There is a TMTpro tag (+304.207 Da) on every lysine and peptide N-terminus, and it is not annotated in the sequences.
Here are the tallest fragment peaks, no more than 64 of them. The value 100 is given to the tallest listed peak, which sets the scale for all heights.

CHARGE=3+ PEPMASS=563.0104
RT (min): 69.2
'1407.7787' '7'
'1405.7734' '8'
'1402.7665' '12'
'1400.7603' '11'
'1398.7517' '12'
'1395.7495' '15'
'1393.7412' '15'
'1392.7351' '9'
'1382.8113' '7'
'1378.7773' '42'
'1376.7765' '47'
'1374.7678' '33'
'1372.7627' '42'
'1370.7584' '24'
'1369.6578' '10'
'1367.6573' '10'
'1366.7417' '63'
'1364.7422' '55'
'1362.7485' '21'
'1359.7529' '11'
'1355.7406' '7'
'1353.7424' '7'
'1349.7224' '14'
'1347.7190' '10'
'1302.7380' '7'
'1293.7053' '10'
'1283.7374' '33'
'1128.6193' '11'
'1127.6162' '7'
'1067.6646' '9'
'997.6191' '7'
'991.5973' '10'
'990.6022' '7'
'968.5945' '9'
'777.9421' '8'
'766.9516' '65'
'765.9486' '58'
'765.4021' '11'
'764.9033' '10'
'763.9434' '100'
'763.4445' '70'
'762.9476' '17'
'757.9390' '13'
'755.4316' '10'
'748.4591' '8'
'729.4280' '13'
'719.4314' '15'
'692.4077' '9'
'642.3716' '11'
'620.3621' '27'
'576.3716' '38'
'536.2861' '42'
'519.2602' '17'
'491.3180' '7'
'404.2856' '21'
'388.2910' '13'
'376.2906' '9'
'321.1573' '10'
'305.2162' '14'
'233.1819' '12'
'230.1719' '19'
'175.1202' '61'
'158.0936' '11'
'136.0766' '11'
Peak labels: 175.1202 y1 +R; 536.2861 y4 +PTY; 968.5945 y5 +K; 1067.6646 y6 +V; 1283.7374 y8 +SE; 642.3716 y8 2+; 404.2856 b1 +V; 491.3180 b2 +S; 620.3621 b3 +E; 719.4314 b4 +V; 576.3716 b5 2+ +K; 158.0936 y1-NH3; 321.1573 y2-NH3; 519.2602 y4-NH3; 376.2906 a1; 748.4591 internal SEVK; 136.0766 imm Y; 305.2162 cleaved tag
Putative IDs:
1. VSEVKPTYR, almost certain
PTMs: only the fixed ones | Elemental formula: C64[13C]14H129N15[15N]4O21 | Calculated monoisotopic mass: 1685.9962 Da | Mass error: +7.8 ppm | Explained intensity: 27% | Cleavages seen: 6 of 8 | Order not shown by the fragments: P6-Y8

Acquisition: Source organism: Mus musculus. Experimental condition: run type: fraction series; material: hippocampus; fraction: 6. Protease used: trypsin. The peptide ions were fragmented by HCD; the mass spectrometer was Orbitrap Exploris 480.